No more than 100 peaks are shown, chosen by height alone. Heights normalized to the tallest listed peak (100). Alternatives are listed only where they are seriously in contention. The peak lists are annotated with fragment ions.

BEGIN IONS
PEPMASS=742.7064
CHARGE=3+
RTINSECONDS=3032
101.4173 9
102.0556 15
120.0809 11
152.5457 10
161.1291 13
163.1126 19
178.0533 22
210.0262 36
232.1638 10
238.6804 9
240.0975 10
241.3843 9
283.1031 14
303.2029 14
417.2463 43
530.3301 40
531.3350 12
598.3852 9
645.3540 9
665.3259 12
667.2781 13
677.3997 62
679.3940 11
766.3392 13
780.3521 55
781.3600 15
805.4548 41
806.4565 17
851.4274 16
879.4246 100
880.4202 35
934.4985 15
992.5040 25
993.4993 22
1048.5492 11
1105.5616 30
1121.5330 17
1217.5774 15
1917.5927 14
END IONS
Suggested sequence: none found
Observed mass: 2225.097 Da

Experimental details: For digestion, trypsin was used. Instrument: Q Exactive; fragmentation: HCD.